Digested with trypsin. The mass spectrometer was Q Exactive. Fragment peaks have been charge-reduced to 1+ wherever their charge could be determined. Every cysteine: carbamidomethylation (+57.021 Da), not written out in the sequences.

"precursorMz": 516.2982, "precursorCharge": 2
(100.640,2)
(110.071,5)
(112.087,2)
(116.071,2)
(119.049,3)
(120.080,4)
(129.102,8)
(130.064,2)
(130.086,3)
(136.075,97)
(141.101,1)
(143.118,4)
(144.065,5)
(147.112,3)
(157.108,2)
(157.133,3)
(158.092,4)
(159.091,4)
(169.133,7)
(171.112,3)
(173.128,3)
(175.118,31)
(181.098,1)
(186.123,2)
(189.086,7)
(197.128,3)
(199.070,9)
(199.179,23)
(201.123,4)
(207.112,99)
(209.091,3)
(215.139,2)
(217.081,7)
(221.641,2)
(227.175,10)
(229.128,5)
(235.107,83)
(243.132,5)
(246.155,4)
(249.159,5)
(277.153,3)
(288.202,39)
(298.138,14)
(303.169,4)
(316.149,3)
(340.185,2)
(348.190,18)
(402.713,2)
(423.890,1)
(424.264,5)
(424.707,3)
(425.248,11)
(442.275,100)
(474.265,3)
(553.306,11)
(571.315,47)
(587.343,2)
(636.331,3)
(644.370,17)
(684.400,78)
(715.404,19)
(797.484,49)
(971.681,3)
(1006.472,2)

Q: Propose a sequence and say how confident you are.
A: AYLLEPVAR (0.99)

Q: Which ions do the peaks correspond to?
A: 112.087 immonium R-NH3; 136.075 immonium Y; 143.118 int. VA-CO; 157.108 y1-H2O; 158.092 y1-NH3; 169.133 int. PV-CO; 171.112 int. VA; 175.118 y1; 197.128 int. PV; 199.179 int. LL-CO; 207.112 a2; 215.139 int. LE-CO; 221.641 y4^2; 227.175 int. LL; 229.128 y2-NH3; 235.107 b2; 243.132 int. LE; 246.155 y2; 277.153 y5-H2O^2; 340.185 int. LEP; 348.190 b3; 424.264 y4-H2O; 425.248 y4-NH3; 442.275 y4; 553.306 y5-H2O; 571.315 y5; 684.400 y6; 797.484 y7

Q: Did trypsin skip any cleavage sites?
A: None.